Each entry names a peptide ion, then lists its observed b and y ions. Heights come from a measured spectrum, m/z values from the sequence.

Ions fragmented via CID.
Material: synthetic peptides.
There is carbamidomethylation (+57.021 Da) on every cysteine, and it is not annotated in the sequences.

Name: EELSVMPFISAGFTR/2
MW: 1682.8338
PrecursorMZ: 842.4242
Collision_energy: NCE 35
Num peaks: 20
259.092 2 b2
372.177 3 b3
423.235 6 y3
480.257 4 y4
551.294 4 y5
558.277 13 b5
563.789 1 y10^2+
613.324 1 y11^2+
638.326 19 y6
689.317 13 b6
713.382 6 y13^2+
751.410 3 y7
898.478 2 y8
995.531 100 y9
1046.523 4 b9
1126.571 55 y10
1133.555 1 b10
1225.640 7 y11
1312.672 8 y12
1425.756 1 y13

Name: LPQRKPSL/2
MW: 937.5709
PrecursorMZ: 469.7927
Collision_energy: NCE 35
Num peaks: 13
211.144 1 b2
316.187 7 y3
339.203 1 b3
360.729 3 b6^2+
364.724 3 y6^2+
404.245 11 b7^2+
413.251 100 y7^2+
444.282 1 y4
495.304 1 b4
600.383 2 y5
623.399 13 b5
728.441 6 y6
825.494 3 y7

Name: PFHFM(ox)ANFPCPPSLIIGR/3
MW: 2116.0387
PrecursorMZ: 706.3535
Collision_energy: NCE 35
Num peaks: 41
229.658 2 y4^2+
232.140 2 y2
245.128 1 b2
345.224 5 y3
374.168 1 b6^2+
378.242 3 y7^2+
382.187 2 b3
426.769 72 y8^2+
431.189 3 b7^2+
458.309 6 y4
504.723 17 b8^2+
506.784 2 y9^2+
529.256 2 b4
553.250 11 b9^2+
555.310 100 y10^2+
571.393 12 y5
628.845 12 y11^2+
633.265 63 b10^2+
658.425 8 y6
676.291 9 b5
681.792 24 b11^2+
685.866 19 y12^2+
721.385 3 y13^2+
730.318 3 b12^2+
747.328 3 b6
755.477 21 y7
773.834 3 b13^2+
794.902 2 y14^2+
830.376 2 b14^2+
852.530 97 y8
861.371 16 b7
868.437 5 y15^2+
886.918 5 b15^2+
936.966 10 y16^2+
943.460 14 b16^2+
971.971 2 b17^2+
1008.440 55 b8
1010.500 2 y17^2+
1012.561 11 y9
1109.614 22 y10
1265.523 24 b10

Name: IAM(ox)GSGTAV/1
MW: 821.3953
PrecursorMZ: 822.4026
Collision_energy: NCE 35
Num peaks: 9
332.164 2 b3
389.185 4 b4
476.217 8 b5
491.246 14 y6
533.239 6 b6
634.286 28 b7
638.281 44 y7
705.324 100 b8
709.319 4 y8

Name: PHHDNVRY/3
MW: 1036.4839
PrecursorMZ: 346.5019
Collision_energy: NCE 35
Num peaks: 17
182.081 6 y1
186.593 9 b3^2+
235.119 31 b2
244.106 47 b4^2+
276.150 1 y4^2+
301.128 20 b5^2+
333.664 5 y5^2+
338.182 17 y2
372.178 13 b3
402.193 29 y6^2+
428.712 8 b7^2+
437.251 41 y3
470.723 100 y7^2+
487.205 4 b4
551.294 26 y4
601.248 2 b5
666.321 8 y5

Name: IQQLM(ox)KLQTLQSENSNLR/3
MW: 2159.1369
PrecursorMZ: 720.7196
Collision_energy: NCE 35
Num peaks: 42
242.150 13 b2
245.143 1 y4^2+
288.203 9 y2
370.208 12 b3
402.246 12 y3
410.201 4 y7^2+
436.257 6 b7^2+
474.231 12 y8^2+
483.293 8 b4
489.278 25 y4
500.286 15 b8^2+
530.773 7 y9^2+
550.810 25 b9^2+
581.297 9 y10^2+
603.321 35 y5
607.352 52 b10^2+
630.328 21 b5
645.326 15 y11^2+
671.382 100 b11^2+
701.868 7 y12^2+
714.898 4 b12^2+
732.363 36 y6
758.423 7 b6
765.915 7 y13^2+
779.419 25 b13^2+
819.396 94 y7
836.440 27 b14^2+
839.433 12 y14^2+
871.507 14 b7
879.956 9 b15^2+
895.975 28 y15^2+
936.978 8 b16^2+
947.454 74 y8
960.004 75 y16^2+
993.520 26 b17^2+
999.566 20 b8
1024.034 2 y17^2+
1060.538 9 y9
1100.613 9 b9
1161.586 11 y10
1213.697 13 b10
1289.644 1 y11

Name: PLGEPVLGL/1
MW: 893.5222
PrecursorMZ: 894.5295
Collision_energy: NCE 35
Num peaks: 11
268.166 2 b3
302.207 6 y3
397.208 36 b4
494.261 4 b5
498.329 79 y5
593.329 34 b6
627.371 2 y6
684.393 4 y7
706.413 100 b7
763.435 34 b8
797.477 2 y8

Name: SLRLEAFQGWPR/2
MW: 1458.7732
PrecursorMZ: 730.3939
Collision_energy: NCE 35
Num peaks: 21
272.172 17 y2
357.224 26 b3
458.251 5 y3
470.309 9 b4
501.772 3 b9^2+
515.273 31 y4
594.812 6 b10^2+
599.351 52 b5
630.336 17 y10^2+
643.331 22 y5
670.388 11 b6
686.878 10 y11^2+
790.399 31 y6
817.457 15 b7
861.437 100 y7
945.515 26 b8
990.479 59 y8
1002.537 34 b9
1103.563 76 y9
1188.616 74 b10
1285.669 13 b11

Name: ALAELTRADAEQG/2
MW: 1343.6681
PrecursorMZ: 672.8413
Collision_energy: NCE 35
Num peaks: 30
204.098 9 y2
256.166 4 b3
333.140 11 y3
373.675 1 y7^2+
385.208 10 b4
404.178 20 y4
413.743 3 b8^2+
424.199 2 y8^2+
471.256 6 b9^2+
480.741 7 y9^2+
498.292 18 b5
506.775 5 b10^2+
519.205 11 y5
545.262 5 y10^2+
571.296 69 b11^2+
580.781 17 y11^2+
590.242 20 y6
599.340 27 b6
635.325 100 b12^2+
637.323 12 y12^2+
746.343 15 y7
755.441 41 b7
826.478 32 b8
847.390 25 y8
941.505 69 b9
960.474 12 y9
1012.542 92 b10
1089.517 5 y10
1141.585 86 b11
1160.554 5 y11

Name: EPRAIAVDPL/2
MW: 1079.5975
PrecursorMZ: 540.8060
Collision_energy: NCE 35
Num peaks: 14
229.155 70 y2
344.182 100 y3
426.732 4 b8^2+
443.250 6 y4
454.241 4 b4
475.259 12 b9^2+
476.285 2 y9^2+
514.287 10 y5
567.325 8 b5
627.371 2 y6
638.362 6 b6
737.430 70 b7
852.457 75 b8
854.509 2 y8